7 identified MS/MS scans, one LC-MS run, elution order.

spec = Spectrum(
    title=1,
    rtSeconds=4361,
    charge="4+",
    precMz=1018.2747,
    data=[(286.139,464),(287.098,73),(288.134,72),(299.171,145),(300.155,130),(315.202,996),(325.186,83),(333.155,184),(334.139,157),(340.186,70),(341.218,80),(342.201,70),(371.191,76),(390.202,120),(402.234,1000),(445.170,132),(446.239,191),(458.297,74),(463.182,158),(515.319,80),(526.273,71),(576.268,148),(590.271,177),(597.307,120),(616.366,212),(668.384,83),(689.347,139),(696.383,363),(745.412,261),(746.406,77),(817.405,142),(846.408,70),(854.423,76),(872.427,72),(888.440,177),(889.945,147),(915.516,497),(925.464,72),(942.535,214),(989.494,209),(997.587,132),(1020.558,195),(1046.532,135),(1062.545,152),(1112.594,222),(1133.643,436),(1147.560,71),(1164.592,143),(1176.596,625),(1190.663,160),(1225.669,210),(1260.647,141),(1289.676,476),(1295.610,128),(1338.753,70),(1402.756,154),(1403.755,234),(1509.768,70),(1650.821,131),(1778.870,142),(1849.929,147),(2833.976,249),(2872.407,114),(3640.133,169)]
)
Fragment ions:
m/z 287.10: internal-NDG
m/z 300.16: internal-IEG
m/z 315.20: y3
m/z 325.19: internal-PNL
m/z 333.16: b3
m/z 334.14: internal-EGF
m/z 340.19: b6-NH3(2+)
m/z 341.22: internal-NLL
m/z 371.19: internal-QIE
m/z 390.20: internal-FEL
m/z 402.23: y4
m/z 446.24: b4
m/z 463.18: internal-EGFE
m/z 515.32: y5
m/z 616.37: y6
m/z 668.38: a6
m/z 696.38: b6
m/z 745.41: y7
m/z 817.41: b16-NH3(2+)
m/z 854.42: b17(2+)
m/z 889.95: b18(2+)
m/z 915.52: y9
m/z 925.46: b19(2+)
m/z 989.49: b20(2+)
m/z 1020.56: b9
m/z 1062.55: y10
m/z 1112.59: y11-CH4SO
m/z 1133.64: b10
m/z 1176.60: y11
m/z 1190.66: b11
m/z 1225.67: y12-CH4SO
m/z 1289.68: y12
m/z 1338.75: y13-CH4SO
m/z 1402.76: y13
m/z 1403.76: b14-H2O
m/z 1650.82: b16
m/z 1778.87: b18
m/z 1849.93: b19
Best match: ANFLLHPNLLGSGSNDGAAQIEGFELILNM[+15.9949]GLETLSPAK at M+2 (probable); ANFLLHPNLLGSGSNDGAAQ[+0.9840]IEGFELILNM[+15.9949]GLETLSPAK at M+1 (outside chance)

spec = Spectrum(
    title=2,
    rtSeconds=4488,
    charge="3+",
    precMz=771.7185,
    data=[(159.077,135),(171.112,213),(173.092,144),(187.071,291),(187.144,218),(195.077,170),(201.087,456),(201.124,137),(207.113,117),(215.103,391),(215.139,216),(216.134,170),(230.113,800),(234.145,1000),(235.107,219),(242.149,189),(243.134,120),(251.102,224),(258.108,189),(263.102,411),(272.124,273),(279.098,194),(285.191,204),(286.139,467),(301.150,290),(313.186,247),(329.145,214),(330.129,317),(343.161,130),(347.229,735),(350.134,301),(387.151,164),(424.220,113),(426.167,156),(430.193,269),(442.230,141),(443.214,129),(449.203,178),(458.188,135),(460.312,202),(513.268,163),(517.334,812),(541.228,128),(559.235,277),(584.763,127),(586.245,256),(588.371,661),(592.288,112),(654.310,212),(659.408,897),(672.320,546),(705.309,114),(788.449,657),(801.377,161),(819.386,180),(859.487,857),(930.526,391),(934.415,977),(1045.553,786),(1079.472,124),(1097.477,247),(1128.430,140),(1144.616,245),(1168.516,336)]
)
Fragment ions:
m/z 159.08: internal-DA-CO
m/z 171.11: internal-AV
m/z 173.09: internal-AE-CO
m/z 187.07: internal-DA
m/z 201.09: internal-AE
m/z 201.12: internal-IS
m/z 207.11: internal-YA-CO
m/z 215.10: internal-VD
m/z 215.14: internal-EL-CO
m/z 216.13: y2-H2O
m/z 230.11: b2
m/z 234.15: y2
m/z 235.11: internal-YA
m/z 242.15: internal-AGI
m/z 243.13: internal-EL
m/z 251.10: internal-DY-CO
m/z 258.11: internal-DAA
m/z 263.10: internal-FD
m/z 272.12: internal-AAE
m/z 279.10: internal-DY
m/z 286.14: internal-AVD
m/z 301.15: b3
m/z 313.19: internal-AAGI
m/z 329.15: internal-QAE
m/z 330.13: internal-AEE
m/z 343.16: internal-AAEA
m/z 347.23: y3
m/z 350.13: internal-DYA
m/z 387.15: internal-DAAE
m/z 426.17: internal-FDY
m/z 430.19: b4
m/z 443.21: internal-AEEL
m/z 449.20: internal-DYAV
m/z 458.19: internal-QAEE
m/z 460.31: y4
m/z 517.33: y5
m/z 541.23: b5-H2O
m/z 559.24: b5
m/z 588.37: y6
m/z 654.31: b6-H2O
m/z 659.41: y7
m/z 672.32: b6
m/z 788.45: y8
m/z 801.38: b7-H2O
m/z 819.39: b7
m/z 859.49: y9
m/z 930.53: y10
m/z 934.42: b8
m/z 1045.55: y11
m/z 1079.47: b9-H2O
m/z 1097.48: b9
m/z 1144.62: y12
m/z 1168.52: b10
Best match: TQAEELFDYAVDAAEAAGIISK at M+1 (secure)

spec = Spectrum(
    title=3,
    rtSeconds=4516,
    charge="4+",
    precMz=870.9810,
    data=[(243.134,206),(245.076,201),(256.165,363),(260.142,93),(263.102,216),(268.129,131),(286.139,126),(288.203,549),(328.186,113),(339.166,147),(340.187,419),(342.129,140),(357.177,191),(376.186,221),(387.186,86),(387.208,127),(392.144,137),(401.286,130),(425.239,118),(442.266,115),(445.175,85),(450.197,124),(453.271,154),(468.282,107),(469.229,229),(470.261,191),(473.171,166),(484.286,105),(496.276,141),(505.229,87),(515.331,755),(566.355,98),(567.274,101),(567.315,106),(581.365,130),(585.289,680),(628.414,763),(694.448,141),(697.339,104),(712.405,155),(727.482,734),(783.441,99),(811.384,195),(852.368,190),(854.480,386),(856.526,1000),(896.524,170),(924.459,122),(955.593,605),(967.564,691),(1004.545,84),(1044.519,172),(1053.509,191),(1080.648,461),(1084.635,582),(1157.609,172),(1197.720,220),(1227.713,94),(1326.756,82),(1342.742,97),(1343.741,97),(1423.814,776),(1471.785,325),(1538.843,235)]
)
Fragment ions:
m/z 243.13: internal-EL
m/z 245.08: internal-DE
m/z 256.17: b3
m/z 260.14: internal-MK
m/z 263.10: internal-FD
m/z 268.13: internal-PTS-H2O
m/z 286.14: internal-PTS
m/z 288.20: y2
m/z 328.19: internal-VEV
m/z 340.19: internal-PEL
m/z 342.13: internal-DEP
m/z 357.18: internal-PTSA
m/z 376.19: internal-LFD
m/z 387.19: internal-SALD
m/z 387.21: b4
m/z 392.14: internal-FDE
m/z 401.29: y3
m/z 453.27: internal-PELL
m/z 468.28: internal-KPEL
m/z 469.23: internal-PELE
m/z 470.26: internal-PTSAL
m/z 484.29: b9(2+)
m/z 505.23: internal-LFDE
m/z 515.33: y4
m/z 566.36: internal-PELLL
m/z 585.29: internal-PTSALD
m/z 628.41: y5
m/z 697.34: internal-PELEVE
m/z 712.41: y12(2+)
m/z 727.48: y6
m/z 854.48: b8
m/z 856.53: y7
m/z 955.59: y8
m/z 967.56: b9
m/z 1004.55: y18(2+)
m/z 1080.65: b10
m/z 1084.64: y9
m/z 1197.72: y10
m/z 1227.71: b11
m/z 1326.76: y11
m/z 1342.74: b12
m/z 1343.74: b12+i
m/z 1423.81: y12
m/z 1471.79: b13
m/z 1538.84: y13
Best match: ALAMKPELLLFDEPTSALDPELEVEVLNIIR at M+2 (secure)

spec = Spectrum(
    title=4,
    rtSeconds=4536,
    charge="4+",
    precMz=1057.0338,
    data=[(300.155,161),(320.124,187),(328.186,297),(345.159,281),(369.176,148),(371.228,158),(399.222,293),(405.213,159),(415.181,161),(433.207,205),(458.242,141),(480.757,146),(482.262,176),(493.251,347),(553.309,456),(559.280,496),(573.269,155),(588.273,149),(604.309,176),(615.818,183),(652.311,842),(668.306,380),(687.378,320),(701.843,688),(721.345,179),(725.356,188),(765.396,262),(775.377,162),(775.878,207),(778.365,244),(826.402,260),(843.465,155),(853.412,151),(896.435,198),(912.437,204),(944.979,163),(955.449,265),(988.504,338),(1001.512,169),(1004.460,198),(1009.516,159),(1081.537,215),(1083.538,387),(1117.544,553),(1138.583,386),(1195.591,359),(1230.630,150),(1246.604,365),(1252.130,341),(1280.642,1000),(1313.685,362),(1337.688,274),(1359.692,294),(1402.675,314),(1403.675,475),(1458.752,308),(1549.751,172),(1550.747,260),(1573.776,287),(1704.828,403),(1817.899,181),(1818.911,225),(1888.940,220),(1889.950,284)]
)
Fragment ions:
m/z 300.16: internal-ELG
m/z 320.12: internal-GDF
m/z 328.19: internal-DVL
m/z 345.16: internal-C[+57.0215]LA
m/z 399.22: internal-IGLD
m/z 415.18: internal-ELGD
m/z 433.21: internal-LGDF
m/z 458.24: internal-IC[+57.0215]LA
m/z 493.25: b5
m/z 553.31: y4
m/z 559.28: b11(2+)
m/z 615.82: b12(2+)
m/z 701.84: b14(2+)
m/z 721.35: b7
m/z 725.36: y6
m/z 775.38: b15(2+)
m/z 775.88: b15(2+)+i
m/z 778.37: b8
m/z 826.40: y7
m/z 944.98: y16(2+)
m/z 955.45: y8
m/z 988.50: b10
m/z 1001.51: y17(2+)
m/z 1081.54: y18(2+)
m/z 1083.54: y9
m/z 1117.54: b11
m/z 1195.59: y20(2+)
m/z 1230.63: b12
m/z 1246.60: y10
m/z 1252.13: y21(2+)
m/z 1280.64: y22(2+)
m/z 1359.69: y11
m/z 1402.68: b14
m/z 1403.68: b14+i
m/z 1458.75: y12
m/z 1549.75: b15
m/z 1550.75: b15+i
m/z 1573.78: y13
m/z 1704.83: y14
m/z 1817.90: y15
m/z 1818.91: y15+i
m/z 1888.94: y16
m/z 1889.95: y16+i
Best match: LGANHPMGPLELGDFIGLDIC[+57.0215]LAIMDVLYKETGDSKYR at M+3 (secure)

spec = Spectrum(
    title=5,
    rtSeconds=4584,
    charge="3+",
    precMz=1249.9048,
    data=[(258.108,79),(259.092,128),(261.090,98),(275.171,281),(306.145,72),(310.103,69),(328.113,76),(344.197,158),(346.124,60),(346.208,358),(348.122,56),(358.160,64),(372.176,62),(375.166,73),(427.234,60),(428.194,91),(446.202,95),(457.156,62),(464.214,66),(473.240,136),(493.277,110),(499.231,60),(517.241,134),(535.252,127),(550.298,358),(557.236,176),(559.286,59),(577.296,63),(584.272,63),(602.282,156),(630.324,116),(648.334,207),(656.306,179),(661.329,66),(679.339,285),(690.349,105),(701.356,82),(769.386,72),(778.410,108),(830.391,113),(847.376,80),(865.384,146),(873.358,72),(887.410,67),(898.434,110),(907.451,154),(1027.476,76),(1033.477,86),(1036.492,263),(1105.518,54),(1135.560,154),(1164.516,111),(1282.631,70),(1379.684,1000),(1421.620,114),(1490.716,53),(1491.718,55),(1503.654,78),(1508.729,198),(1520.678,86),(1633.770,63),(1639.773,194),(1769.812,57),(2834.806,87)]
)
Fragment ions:
m/z 258.11: internal-GAE
m/z 259.09: internal-EE
m/z 261.09: internal-EM
m/z 275.17: y3
m/z 306.15: internal-SFA
m/z 328.11: internal-EES-H2O
m/z 344.20: internal-PFV
m/z 346.12: internal-EES
m/z 346.21: y4
m/z 348.12: internal-SEM
m/z 358.16: internal-VEE
m/z 372.18: internal-LEE
m/z 428.19: internal-LGC[+57.0215]P
m/z 446.20: b5-H2O
m/z 464.21: b5
m/z 473.24: internal-EPFV
m/z 493.28: y5
m/z 517.24: b6-H2O
m/z 535.25: b6
m/z 550.30: y6
m/z 557.24: internal-PAMGAE
m/z 602.28: internal-PFVEE
m/z 630.32: b7-H2O
m/z 648.33: b7
m/z 661.33: y7-H2O
m/z 679.34: y7
m/z 690.35: y13(2+)
m/z 778.41: y8
m/z 847.38: b9-H2O
m/z 865.38: b9
m/z 907.45: y9
m/z 1033.48: b11
m/z 1036.49: y10
m/z 1135.56: y11
m/z 1164.52: b12
m/z 1282.63: y12
m/z 1379.68: y13
m/z 1421.62: b15
m/z 1490.72: y14-H2O
m/z 1491.72: y14-H2O+i
m/z 1508.73: y14
m/z 1520.68: b16
m/z 1633.77: b17
m/z 1639.77: y15
Best match: AASSFALGC[+57.0215]PAMGAEVLEESEMEPFVEEVEGFAAGK at M+1 (secure)

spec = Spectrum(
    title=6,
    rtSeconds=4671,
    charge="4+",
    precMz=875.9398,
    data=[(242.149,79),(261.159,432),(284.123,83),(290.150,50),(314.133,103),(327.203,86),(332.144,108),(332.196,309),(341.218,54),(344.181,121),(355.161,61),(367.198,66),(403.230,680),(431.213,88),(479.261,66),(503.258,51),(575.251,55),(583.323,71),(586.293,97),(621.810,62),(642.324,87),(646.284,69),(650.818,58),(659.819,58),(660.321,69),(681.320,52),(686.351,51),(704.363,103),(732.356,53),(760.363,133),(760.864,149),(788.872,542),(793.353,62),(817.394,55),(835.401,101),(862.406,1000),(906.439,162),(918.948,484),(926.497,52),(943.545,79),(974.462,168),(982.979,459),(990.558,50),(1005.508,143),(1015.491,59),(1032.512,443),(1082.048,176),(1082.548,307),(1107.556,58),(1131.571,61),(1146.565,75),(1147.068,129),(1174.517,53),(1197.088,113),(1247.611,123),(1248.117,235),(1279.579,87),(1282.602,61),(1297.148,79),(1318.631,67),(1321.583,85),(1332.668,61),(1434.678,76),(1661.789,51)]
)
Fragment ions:
m/z 242.15: internal-QL
m/z 261.16: b2
m/z 290.15: internal-FAA
m/z 314.13: internal-TTE-H2O
m/z 327.20: internal-VVQ
m/z 332.14: internal-TTE
m/z 332.20: b3
m/z 341.22: internal-VQL
m/z 403.23: b4
m/z 431.21: internal-VTTE
m/z 621.81: y9(2+)
m/z 681.32: y5
m/z 686.35: b7-H2O
m/z 704.36: b7
m/z 760.36: y12(2+)
m/z 760.86: y12(2+)+i
m/z 788.87: y13(2+)
m/z 817.39: b8-H2O
m/z 835.40: b8
m/z 862.41: y14(2+)
m/z 906.44: b9
m/z 918.95: y15(2+)
m/z 974.46: y16-NH3(2+)
m/z 982.98: y16(2+)
m/z 1005.51: b10
m/z 1032.51: y17(2+)
m/z 1082.05: y18(2+)
m/z 1082.55: y18(2+)+i
m/z 1146.57: y19(2+)
m/z 1147.07: y19(2+)+i
m/z 1197.09: y20(2+)
m/z 1247.61: y21(2+)
m/z 1248.12: y21(2+)+i
m/z 1282.60: y10-NH3
m/z 1297.15: y22(2+)
m/z 1318.63: b13-H2O
m/z 1332.67: y23(2+)
Best match: LFAAETAMAVTTEVVQLFGGYGYIREYDVER at M+2 (secure)

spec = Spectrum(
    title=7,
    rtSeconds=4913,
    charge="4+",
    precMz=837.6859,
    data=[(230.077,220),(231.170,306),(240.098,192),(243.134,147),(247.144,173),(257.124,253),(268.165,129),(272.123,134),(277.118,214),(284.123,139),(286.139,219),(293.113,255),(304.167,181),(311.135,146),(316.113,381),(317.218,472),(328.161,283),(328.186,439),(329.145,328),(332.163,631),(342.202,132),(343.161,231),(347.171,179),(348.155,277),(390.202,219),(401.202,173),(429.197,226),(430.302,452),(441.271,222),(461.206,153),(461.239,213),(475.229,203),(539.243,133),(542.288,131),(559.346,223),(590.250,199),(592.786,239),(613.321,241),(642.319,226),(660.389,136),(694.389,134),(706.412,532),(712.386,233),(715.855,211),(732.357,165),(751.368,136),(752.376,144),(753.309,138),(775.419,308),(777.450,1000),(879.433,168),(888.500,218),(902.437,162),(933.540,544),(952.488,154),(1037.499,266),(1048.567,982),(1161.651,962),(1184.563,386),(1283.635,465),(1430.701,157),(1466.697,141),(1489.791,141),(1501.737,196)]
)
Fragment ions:
m/z 230.08: internal-DN
m/z 243.13: internal-LE
m/z 247.14: internal-VF
m/z 257.12: internal-QQ
m/z 268.17: b3-CH4SO
m/z 272.12: internal-DGV
m/z 277.12: internal-FE
m/z 286.14: internal-LDG
m/z 293.11: internal-EY
m/z 304.17: a3
m/z 317.22: y3
m/z 328.16: internal-AQQ
m/z 328.19: internal-VLD
m/z 329.15: internal-VDN
m/z 332.16: b3
m/z 343.16: internal-QVD
m/z 347.17: internal-FAQ
m/z 348.16: internal-AFE
m/z 390.20: internal-FEL
m/z 430.30: y4
m/z 461.21: b4
m/z 461.24: internal-AFEL
m/z 475.23: internal-FAQQ
m/z 559.35: y5
m/z 590.25: b5
m/z 592.79: b10(2+)
m/z 642.32: b11(2+)
m/z 706.41: y6
m/z 715.86: b12(2+)
m/z 751.37: b13(2+)
m/z 753.31: b6
m/z 777.45: y7
m/z 879.43: b15(2+)
m/z 933.54: y9
m/z 1037.50: b9
m/z 1048.57: y10
m/z 1161.65: y11
m/z 1184.56: b10
m/z 1283.64: b11
m/z 1430.70: b12
m/z 1489.79: y14
m/z 1501.74: b13
Best match: M[+15.9949]ALEEYKGVFVFAQQVDNVLDGVAFELLGK at M+2 (secure)

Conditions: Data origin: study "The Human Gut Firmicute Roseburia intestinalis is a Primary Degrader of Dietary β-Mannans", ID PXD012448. organism=Roseburia intestinalis L1-82. Mid-exponential cultures; bead-beating lysis, TCA precipitation, SDS-PAGE cut into five slices, in-gel tryptic digestion, C18 ZipTip desalting; nanoLC-MS/MS on Q Exactive; MaxQuant label-free quantification. enzyme=trypsin. Instrument and fragmentation method: Q Exactive, HCD.